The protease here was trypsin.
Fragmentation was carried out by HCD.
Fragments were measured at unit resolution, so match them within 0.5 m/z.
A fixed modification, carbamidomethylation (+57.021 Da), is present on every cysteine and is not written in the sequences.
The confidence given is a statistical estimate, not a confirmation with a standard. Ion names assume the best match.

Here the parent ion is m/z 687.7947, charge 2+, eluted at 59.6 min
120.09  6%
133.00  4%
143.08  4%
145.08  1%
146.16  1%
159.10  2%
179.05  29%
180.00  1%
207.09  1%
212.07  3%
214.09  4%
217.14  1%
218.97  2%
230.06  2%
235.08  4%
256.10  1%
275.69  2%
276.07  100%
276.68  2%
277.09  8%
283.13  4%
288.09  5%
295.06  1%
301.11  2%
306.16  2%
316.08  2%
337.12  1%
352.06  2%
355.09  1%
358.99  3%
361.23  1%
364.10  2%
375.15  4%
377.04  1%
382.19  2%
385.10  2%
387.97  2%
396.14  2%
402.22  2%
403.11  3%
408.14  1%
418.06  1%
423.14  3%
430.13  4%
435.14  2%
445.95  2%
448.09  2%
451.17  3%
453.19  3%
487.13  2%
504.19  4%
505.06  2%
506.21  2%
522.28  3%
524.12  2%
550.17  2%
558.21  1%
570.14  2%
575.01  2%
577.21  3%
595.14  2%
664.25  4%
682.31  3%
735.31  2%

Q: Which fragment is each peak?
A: y1 +C = 179.05 | y2 +P = 276.07 | y3 +V = 375.15 | b2 +AA = 143.08 | b3 +A = 214.09 | b4 +S = 301.11 | b7 +FFS = 682.31 | b4-H2O = 283.13 | b5-H2O = 430.13 | b6-H2O = 577.21 | b7-H2O = 664.25 | Imm-F = 120.09

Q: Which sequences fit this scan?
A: {"AAASFFSASCVPC": "99%"}

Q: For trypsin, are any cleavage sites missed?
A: The peptide contains none.

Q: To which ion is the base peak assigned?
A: The ion observed at m/z 276.07 is y2. It represents the last 2 residues (PC), charge 1+.

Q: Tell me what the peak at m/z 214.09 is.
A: For m/z 214.09, the assignment is b3: the first 3 residues (AAA), charge 1+.